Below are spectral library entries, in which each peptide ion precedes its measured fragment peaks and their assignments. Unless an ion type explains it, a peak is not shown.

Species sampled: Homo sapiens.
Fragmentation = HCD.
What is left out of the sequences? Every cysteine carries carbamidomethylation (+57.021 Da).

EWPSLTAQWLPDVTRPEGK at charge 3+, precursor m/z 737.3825
129.103	16	y(1)-H2O
147.114	6	y(1)
159.092	23	imm(W)
167.083	12	PS-H2O internal
185.093	11	PS internal
204.135	4	y(2)
213.087	4	PD internal
288.135	32	a(2)
298.120	25	b(2)-H2O
316.131	4	b(2)
399.224	4	PSLT internal
430.231	5	y(4)
499.766	28	y(9)(2+)
569.315	4	y(5)-NH3
598.320	15	PSLTAQ internal
632.341	5	y(17)(3+)
687.381	11	y(6)
786.451	17	y(7)
799.427	5	y(14)(2+)
948.014	14	y(17)(2+)
948.517	21	y(17)(2+) iso1
998.528	100	y(9)
1111.612	19	y(10)
1297.693	16	y(11)
Confidence: 99%

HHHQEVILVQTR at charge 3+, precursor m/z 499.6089
101.071	14	imm(Q)
102.055	2	imm(E)
110.072	76	imm(H)
112.087	2	imm(R-NH3)
158.092	3	y(1)-NH3
175.119	14	y(1)
185.165	12	VI-CO internal
199.181	6	IL-CO internal
213.160	2	VI internal
227.175	3	IL internal
240.098	10	QE-H2O internal
247.130	2	a(2)
257.115	2	b(2)-H2O
258.109	6	QE internal
259.140	2	y(2)-NH3
266.124	2	HQ internal
275.125	24	b(2)
276.167	8	y(2)
335.146	13	b(5)(2+)
357.176	3	QEV internal
384.680	13	b(6)(2+)
387.198	2	y(3)-NH3
394.173	35	b(3)-H2O
395.167	2	HQE internal
404.225	28	y(3)
412.184	11	b(3)
494.236	2	HQEV internal
503.293	65	y(4)
534.314	2	y(9)-H2O(2+)
540.243	2	b(4)
616.378	100	y(5)
669.286	19	b(5)
729.462	66	y(6)
768.354	23	b(6)
828.530	15	y(7)
881.441	10	b(7)
957.574	11	y(8)
1068.603	2	y(9)-NH3
1085.628	2	y(9)
Confidence: 99%

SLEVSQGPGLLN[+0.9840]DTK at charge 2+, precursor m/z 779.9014
129.103	31	y(1)-H2O
130.087	9	y(1)-NH3
147.113	20	y(1)
173.129	84	a(2)
183.113	10	b(2)-H2O
187.108	6	VS internal
199.181	6	LL-CO internal
201.124	98	b(2)
216.098	9	SQ internal
227.176	11	LL internal
229.119	11	EV internal
243.133	10	LE internal
248.161	17	y(2)
315.168	16	VSQ internal
330.166	86	b(3)
363.187	9	y(3)
429.234	16	b(4)
478.214	23	y(4)
591.300	25	y(5)
611.309	9	PGLLN[+0.9840]D internal
761.410	9	y(7)
771.393	6	precursor-NH3(2+)
858.457	52	y(8)
915.478	100	y(9)
1026.512	30	y(10)-NH3
1043.536	10	y(10)
1112.554	8	y(11)-H2O
1130.571	86	y(11)
1229.641	32	y(12)
1358.682	13	y(13)
Confidence: 99%